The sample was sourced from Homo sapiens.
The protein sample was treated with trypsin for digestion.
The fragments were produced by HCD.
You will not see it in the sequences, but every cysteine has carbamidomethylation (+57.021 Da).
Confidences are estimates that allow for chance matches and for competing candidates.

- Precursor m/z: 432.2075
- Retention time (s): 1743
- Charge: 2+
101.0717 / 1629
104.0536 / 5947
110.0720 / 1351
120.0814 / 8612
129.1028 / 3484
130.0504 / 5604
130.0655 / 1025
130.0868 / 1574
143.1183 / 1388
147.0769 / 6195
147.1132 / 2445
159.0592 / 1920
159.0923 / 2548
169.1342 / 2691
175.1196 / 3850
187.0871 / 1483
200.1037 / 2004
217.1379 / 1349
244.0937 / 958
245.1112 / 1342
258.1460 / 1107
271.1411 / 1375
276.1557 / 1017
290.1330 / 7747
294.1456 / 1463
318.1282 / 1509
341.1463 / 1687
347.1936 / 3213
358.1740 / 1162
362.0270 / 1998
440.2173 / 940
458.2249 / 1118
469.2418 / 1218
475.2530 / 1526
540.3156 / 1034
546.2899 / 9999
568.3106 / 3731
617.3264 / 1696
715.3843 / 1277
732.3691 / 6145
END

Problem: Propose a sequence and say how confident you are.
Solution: MWAQAEK
Probability: 99%

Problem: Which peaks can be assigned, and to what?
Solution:
imm Q	101.0717
imm M	104.0536
y1-H2O	129.1028
y1-NH3	130.0868
y1	147.1132
imm W	159.0923
internal AQ	200.1037
y2-H2O	258.1460
internal AQA	271.1411
y2	276.1557
a2	290.1330
b2	318.1282
y3	347.1936
y6-NH3^2	358.1740
y4-NH3	458.2249
y4	475.2530
y5	546.2899
y6	732.3691